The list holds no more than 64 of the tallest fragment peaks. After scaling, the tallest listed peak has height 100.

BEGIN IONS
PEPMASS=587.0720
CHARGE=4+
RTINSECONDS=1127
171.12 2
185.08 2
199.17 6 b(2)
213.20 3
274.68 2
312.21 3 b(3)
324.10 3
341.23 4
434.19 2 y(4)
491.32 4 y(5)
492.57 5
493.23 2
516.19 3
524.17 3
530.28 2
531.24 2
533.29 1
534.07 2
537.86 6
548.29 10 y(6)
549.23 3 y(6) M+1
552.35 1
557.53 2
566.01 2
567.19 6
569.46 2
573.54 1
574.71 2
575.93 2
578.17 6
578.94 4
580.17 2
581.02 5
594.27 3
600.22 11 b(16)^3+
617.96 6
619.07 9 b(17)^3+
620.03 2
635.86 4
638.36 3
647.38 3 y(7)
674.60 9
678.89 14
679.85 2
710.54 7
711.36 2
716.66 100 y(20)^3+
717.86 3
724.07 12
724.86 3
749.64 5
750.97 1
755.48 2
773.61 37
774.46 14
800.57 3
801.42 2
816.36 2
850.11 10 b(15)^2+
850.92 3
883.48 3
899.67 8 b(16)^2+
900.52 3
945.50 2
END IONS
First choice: VVIESVQDTKKQETIVGGGTTR
Chance of being right: 0.99
Runners-up: none found
Modifications: none
Molecular formula: C99H173N29O36
Precursor mass error: -0.4 ppm
Matched intensity: 43%
Bonds covered: 6 of 21
Taxon: Equus caballus
Observed mass: 2344.259 Da
Order taken from the database: E4-I15, G19-R22

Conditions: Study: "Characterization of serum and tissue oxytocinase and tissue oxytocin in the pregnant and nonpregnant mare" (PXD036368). The material is from Equus caballus. For digestion, trypsin was used. MS/MS acquired on Orbitrap Fusion. Fragments were measured at unit resolution, so match them within 0.5 m/z.